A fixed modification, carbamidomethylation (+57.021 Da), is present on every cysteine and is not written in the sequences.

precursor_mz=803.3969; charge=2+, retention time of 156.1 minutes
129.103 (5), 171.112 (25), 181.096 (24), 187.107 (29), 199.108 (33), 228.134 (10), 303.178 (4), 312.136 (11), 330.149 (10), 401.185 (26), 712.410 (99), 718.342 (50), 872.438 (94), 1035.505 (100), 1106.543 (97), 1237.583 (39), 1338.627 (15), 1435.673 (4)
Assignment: GLPTMAYCPLAQAGR, probability 0.99
Theoretical neutral mass: 1604.7803 Da | Precursor error: -0.7 ppm | Bond coverage: 8 of 14 | Protein match: Methylglyoxal reductase (yeaE, Q88I81) | Measured neutral mass: 1604.779 Da | Order not shown by the fragments: G1-L2, P9-Q12, A13-R15
Peak labels:
b2	171.11
internal PT-H2O	181.10
internal PT	199.11
y3	303.18
internal PTM-H2O	312.14
internal PTM	330.15
internal PTMA	401.19
y7	712.41
y13++	718.34
y8	872.44
y9	1035.51
y10	1106.54
y11	1237.58
y12	1338.63
y13	1435.67

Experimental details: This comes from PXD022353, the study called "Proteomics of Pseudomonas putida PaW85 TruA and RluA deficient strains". organism=Pseudomonas putida KT2440. Experimental condition: strain: PaW85 (KT2440 isogenic); material: whole cells; genotype: truA deletion; medium: M9 glucose + casamino acids; time: mid-log phase. The enzyme used for digestion was trypsin. MS instrument: LTQ Orbitrap XL.